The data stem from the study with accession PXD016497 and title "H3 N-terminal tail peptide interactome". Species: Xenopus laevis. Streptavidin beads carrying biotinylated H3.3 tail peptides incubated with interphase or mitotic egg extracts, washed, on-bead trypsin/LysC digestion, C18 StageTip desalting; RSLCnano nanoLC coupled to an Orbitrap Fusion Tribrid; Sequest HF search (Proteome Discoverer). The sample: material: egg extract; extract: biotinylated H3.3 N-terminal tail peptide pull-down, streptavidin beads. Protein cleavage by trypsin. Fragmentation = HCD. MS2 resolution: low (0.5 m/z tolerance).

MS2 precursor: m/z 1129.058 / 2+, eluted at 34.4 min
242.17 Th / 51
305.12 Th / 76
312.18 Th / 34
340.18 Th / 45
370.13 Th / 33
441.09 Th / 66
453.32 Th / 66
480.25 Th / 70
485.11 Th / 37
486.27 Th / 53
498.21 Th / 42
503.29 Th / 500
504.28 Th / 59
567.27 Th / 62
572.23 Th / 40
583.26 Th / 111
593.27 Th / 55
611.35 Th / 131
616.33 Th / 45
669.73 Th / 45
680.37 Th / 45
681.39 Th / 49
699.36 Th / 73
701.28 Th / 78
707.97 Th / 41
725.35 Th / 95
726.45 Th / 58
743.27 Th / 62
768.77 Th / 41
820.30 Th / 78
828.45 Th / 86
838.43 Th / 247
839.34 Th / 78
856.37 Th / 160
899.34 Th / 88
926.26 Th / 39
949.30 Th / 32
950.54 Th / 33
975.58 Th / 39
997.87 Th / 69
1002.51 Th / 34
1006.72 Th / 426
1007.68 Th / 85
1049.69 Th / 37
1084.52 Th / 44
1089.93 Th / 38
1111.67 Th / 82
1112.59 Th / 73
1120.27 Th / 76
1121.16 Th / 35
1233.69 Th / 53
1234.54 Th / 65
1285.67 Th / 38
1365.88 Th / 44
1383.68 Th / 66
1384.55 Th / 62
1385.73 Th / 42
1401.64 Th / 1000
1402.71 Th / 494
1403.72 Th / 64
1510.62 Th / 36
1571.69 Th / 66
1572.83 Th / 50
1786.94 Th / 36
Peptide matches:
- TGSPGAGGTGIPAGNSTGNSLPTSAK: probable, 90%
Explained intensity: 61%
Cleavages seen: 10 of 25
Measured neutral mass: 2256.101 Da
Order taken from the database: T1-S3, P4-A6, G7-T9, P12-A13, G14-S16, T17-S20, P22-T23, S24-K26
Peak assignments: 305.12 (y3), 486.27 (y5-NH3), 503.29 (y5), 504.28 (y5+i), 567.27 (b8-H2O), 616.33 (y6), 701.28 (y15^2), 725.35 (b10-H2O), 726.45 (b10-H2O+i), 743.27 (b10), 828.45 (a11), 838.43 (b11-H2O), 856.37 (b11), 975.58 (y10), 1006.72 (y23^2), 1233.69 (y13), 1401.64 (y15), 1402.71 (y15+i), 1571.69 (y17), 1572.83 (y17+i), 1786.94 (y20)